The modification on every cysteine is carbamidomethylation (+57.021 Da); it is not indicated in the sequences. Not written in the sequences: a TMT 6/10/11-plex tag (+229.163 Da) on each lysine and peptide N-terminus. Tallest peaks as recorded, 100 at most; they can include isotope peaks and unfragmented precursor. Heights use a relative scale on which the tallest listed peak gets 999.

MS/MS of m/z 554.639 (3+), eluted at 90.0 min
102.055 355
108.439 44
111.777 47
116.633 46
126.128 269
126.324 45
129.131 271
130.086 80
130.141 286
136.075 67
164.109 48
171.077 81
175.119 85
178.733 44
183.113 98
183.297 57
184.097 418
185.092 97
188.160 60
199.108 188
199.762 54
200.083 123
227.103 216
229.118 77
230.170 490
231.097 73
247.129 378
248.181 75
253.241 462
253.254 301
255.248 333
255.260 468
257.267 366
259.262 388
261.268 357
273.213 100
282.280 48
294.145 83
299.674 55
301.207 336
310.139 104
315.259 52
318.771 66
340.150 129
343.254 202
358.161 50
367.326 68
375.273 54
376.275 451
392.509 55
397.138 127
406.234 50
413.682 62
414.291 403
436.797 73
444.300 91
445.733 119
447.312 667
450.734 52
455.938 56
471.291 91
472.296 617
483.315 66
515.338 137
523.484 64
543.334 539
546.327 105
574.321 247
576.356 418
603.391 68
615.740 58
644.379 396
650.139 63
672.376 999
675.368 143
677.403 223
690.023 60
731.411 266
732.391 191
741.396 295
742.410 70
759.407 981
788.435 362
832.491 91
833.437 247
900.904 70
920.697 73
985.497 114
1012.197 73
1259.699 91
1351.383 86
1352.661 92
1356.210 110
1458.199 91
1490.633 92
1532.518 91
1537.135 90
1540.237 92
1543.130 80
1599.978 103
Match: LEAESPETEAK, 0.99
Formula: C66[13C]8H122N14[15N]2O26
Monoisotopic mass: 1660.8925 Da
Bonds covered: 9 of 10
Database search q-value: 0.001
Neutral mass: 1660.895 Da
Stretches of unproven order: P6-E7
Peak identities: 376.275 is y_1; 447.312 is y_2; 576.356 is y_3; 677.403 is y_4; 343.254 is b_1; 472.296 is b_2; 543.334 is b_3; 672.376 is b_4; 759.407 is b_5; 985.497 is b_7; 788.435 is y_5-H2O; 741.396 is b_5-H2O; 315.259 is a_1; 444.300 is a_2; 515.338 is a_3; 644.379 is a_4; 731.411 is a_5; 102.055 is E immonium; 230.170 is whole tag; 126.128 is reporter; 129.131 is reporter; 130.141 is reporter

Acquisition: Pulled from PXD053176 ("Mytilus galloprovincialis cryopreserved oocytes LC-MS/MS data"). Species: Mytilus galloprovincialis. The sample: material: oocytes; multiplexed conditions: seawater control, DMSO 1.5 M, ethylene glycol 1.5 M, each cryoprotectant with flash freezing or monitored slow freezing; fraction: 1. The protease here was trypsin. Instrument used: LTQ Orbitrap Elite.